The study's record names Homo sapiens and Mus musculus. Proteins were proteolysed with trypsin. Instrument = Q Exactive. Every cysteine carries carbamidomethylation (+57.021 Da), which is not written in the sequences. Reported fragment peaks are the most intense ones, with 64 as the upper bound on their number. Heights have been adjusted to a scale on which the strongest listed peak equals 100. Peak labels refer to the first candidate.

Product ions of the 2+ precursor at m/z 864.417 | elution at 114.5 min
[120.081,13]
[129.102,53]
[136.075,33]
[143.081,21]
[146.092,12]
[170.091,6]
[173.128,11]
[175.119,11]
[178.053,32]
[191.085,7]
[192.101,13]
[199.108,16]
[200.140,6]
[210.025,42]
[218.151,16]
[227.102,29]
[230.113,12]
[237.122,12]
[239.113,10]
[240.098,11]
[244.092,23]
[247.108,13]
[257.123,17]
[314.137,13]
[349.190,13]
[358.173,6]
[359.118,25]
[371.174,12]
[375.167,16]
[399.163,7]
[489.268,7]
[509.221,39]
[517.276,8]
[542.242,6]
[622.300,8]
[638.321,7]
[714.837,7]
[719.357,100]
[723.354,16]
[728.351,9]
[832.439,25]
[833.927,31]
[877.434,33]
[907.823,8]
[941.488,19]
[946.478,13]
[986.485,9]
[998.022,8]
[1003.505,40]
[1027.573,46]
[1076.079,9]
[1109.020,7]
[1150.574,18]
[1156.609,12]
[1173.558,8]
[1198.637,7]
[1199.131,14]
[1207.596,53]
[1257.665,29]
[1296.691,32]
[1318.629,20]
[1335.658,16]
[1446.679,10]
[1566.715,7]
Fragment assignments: y2+ at 218.151; y3+ at 349.190; y4+ at 509.221; y5+ at 622.300; y6+ at 719.357; y7+ at 832.439; y8+ at 946.478; y9+ at 1003.505; y10+ at 1150.574; y11+ at 1207.596; y12+ at 1335.658; y1-H2O+ at 129.102; y2-H2O+ at 200.140; y9-NH3+ at 986.485; y12-NH3+ at 1318.629; y13-NH3+ at 1446.679; b2-H2O+ at 247.108; b3-H2O+ at 375.167; a2+ at 237.122; internal TQQ at 358.173; internal PIC at 371.174; imm(F) at 120.081; imm(Y) at 136.075
Proposed peptide: YTQQGFGNLPICMAK
Reliability: near certain, 99%
Formula: C76H118N20O22S2; Intensity explained: 45%; Bond coverage: 11 of 14; Measured neutral mass: 1726.819 Da